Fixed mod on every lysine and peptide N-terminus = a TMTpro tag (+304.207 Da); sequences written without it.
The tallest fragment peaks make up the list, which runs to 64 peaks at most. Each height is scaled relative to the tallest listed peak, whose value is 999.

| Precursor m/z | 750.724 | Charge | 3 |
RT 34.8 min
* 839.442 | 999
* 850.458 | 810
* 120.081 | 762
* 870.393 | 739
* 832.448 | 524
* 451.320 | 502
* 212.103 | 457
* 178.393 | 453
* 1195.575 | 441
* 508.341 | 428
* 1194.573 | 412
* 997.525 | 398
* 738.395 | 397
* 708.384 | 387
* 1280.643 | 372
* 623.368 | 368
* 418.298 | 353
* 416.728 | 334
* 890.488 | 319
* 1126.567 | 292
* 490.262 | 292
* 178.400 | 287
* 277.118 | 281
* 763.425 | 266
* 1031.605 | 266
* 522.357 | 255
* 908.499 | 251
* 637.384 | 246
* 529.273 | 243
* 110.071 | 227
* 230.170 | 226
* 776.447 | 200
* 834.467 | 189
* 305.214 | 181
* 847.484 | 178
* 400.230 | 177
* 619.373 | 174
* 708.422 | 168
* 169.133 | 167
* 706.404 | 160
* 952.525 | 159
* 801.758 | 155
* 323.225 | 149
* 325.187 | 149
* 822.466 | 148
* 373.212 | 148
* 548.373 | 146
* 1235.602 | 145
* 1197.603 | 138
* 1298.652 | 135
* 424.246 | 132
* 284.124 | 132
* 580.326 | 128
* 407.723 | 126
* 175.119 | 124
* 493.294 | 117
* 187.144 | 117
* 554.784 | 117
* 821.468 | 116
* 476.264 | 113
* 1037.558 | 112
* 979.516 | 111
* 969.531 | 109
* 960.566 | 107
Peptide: LGSGSGSFEATITDDGK (90%)
Modified residues: only the fixed ones
Chemical formula: C84[13C]14H158N20[15N]4O35
Explained intensity: 47%
Backbone bonds with an ion: 14 of 16
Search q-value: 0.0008
Taxon: Saccharomyces cerevisiae
Measured neutral mass: 2249.150 Da
Stretches of unproven order: G2-G4
Peak labels:
| m/z | ion |
|---|---|
| 120.081 | Imm-F |
| 277.118 | internal-FE |
| 305.214 | cleaved tag |
| 418.298 | b1 |
| 451.320 | y1 |
| 508.341 | y2 |
| 619.373 | b4 |
| 623.368 | y3 |
| 706.404 | b5 |
| 738.395 | y4 |
| 763.425 | b6 |
| 822.466 | a7 |
| 832.448 | b7-H2O |
| 839.442 | y5 |
| 850.458 | b7 |
| 952.525 | y6 |
| 969.531 | a8 |
| 979.516 | b8-H2O |
| 997.525 | b8 |
| 1126.567 | b9 |
| 1197.603 | b10 |
| 1280.643 | b11-H2O |
| 1298.652 | b11 |

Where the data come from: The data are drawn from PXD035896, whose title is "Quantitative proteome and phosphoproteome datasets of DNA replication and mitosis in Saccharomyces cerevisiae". Material from Saccharomyces cerevisiae was analysed. Conditions of this sample: strain: W303; material: cells; genotype: wild type; medium: YEPD (yeast extract, peptone, glucose); method: TMT isobaric labelling. Enzyme used for proteolysis: trypsin. Dissociation method: HCD.